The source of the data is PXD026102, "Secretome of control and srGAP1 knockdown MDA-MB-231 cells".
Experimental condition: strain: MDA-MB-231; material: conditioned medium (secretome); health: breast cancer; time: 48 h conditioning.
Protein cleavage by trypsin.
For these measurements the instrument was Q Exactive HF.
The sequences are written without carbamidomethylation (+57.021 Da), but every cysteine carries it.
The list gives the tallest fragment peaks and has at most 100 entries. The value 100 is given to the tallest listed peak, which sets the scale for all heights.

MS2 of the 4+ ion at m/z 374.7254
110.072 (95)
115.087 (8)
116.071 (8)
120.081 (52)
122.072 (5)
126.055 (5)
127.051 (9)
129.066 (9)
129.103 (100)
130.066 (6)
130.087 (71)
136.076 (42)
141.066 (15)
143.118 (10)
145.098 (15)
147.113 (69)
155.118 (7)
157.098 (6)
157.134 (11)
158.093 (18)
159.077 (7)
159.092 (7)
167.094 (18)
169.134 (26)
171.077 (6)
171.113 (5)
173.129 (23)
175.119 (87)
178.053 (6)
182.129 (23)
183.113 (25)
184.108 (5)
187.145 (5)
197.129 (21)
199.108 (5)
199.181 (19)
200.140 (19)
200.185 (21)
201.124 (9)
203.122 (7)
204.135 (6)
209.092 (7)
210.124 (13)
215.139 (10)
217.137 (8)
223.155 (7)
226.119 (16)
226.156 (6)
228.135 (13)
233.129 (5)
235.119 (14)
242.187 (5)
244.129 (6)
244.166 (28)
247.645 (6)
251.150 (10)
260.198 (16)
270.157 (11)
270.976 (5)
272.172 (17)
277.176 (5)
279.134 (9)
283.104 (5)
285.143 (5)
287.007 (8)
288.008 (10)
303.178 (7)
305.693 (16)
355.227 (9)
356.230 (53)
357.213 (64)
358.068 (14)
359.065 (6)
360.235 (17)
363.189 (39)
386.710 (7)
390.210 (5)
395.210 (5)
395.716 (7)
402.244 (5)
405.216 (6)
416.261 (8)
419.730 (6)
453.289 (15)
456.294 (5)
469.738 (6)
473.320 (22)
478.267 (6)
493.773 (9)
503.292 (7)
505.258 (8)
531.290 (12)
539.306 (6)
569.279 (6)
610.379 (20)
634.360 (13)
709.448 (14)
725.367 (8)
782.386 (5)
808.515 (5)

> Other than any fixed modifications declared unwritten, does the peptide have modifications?
No modification to report.

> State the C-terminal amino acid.
R = arginine.

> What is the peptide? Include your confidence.
LADKYPVVHIGKR (very strong)

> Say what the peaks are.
{"175.119": "y1+", "360.235": "y3+", "473.320": "y4+", "610.379": "y5+", "305.693": "y5++", "709.448": "y6+", "355.227": "y6++", "808.515": "y7+", "453.289": "y8++", "158.093": "y1-NH3+", "456.294": "y4-NH3+", "157.134": "a2+", "110.072": "immonium H", "136.076": "immonium Y"}

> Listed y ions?
y1, y3, y4, y5, y6, y7 and y8.

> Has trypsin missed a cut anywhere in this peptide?
Yes; the enzyme missed 2, after K4 and K12.

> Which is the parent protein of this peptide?
Procollagen-lysine,2-oxoglutarate 5-dioxygenase 2 (PLOD2, O00469), residues 150 to 162.